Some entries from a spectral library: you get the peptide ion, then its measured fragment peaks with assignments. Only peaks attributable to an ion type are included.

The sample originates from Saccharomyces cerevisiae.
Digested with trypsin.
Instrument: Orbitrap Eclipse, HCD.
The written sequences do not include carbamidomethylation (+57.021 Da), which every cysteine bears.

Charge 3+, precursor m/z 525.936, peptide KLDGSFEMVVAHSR
	175.119:62 y1
	200.108:103 y3²⁺
	235.626:111 y4²⁺
	262.150:104 y2
	285.161:175 y5²⁺
	399.208:301 y3
	470.246:718 y4
	501.263:65 b5
	520.264:91 precursor-NH3³⁺
	569.314:1000 y5
	648.336:111 b6
	667.809:62 y12²⁺
	668.382:320 y6
	724.350:62 y13²⁺
	777.376:512 b7
	799.424:244 y7
	908.416:454 b8
	928.464:93 y8
	1007.483:237 b9
Reliability: high, 99%

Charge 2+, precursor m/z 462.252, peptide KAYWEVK
	159.093:125 immonium W
	246.180:562 y2
	357.215:168 y3-H2O
	375.219:137 y3
	453.742:294 precursor-NH3²⁺
	479.190:288 int. YWE
	550.227:244 int. AYWE
	561.308:164 y4
	678.316:196 b5
	724.364:538 y5
	795.403:1000 y6
Reliability: high, 99%

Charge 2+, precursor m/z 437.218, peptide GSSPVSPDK
	157.096:130 int. SP-CO
	167.081:38 int. SP-H2O
	169.133:151 int. PV-CO
	185.091:79 int. SP
	197.128:89 int. PV
	213.086:38 int. PD
	214.081:247 b3-H2O
	262.139:73 y2
	266.149:192 int. SPV-H2O
	284.160:103 int. SPV
	300.118:65 int. SPD
	321.676:1000 y6²⁺
	341.181:54 y3-H2O
	356.186:386 y7-H2O²⁺
	359.191:543 y3
	365.192:185 y7²⁺
	371.190:46 int. SSPV
	410.205:27 b5-H2O
	428.212:123 b5
	446.223:857 y4
	496.237:67 int. PVSPD
	527.281:49 y5-H2O
	545.291:429 y5
	624.335:38 y6-H2O
	642.344:910 y6
	711.371:27 y7-H2O
	729.376:245 y7
Reliability: high, 99%

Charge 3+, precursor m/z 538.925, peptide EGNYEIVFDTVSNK
	187.071:169 b2
	261.155:131 y2
	283.103:201 b3-H2O
	348.188:438 y3
	446.163:200 b4-H2O
	447.255:204 y4
	548.300:420 y5
	575.209:268 b5-H2O
	593.219:339 b5
	663.336:803 y6
	689.281:326 b6-NH3
	706.303:229 b6
	810.396:1000 y7
Reliability: high, 99%

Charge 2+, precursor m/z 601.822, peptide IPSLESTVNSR
	183.148:134 a2
	211.144:113 b2
	475.263:310 y4
	545.279:1000 y10²⁺
	663.342:493 y6
	792.387:430 y7
	905.470:299 y8
	992.498:666 y9
	1089.555:235 y10
Reliability: high, 99%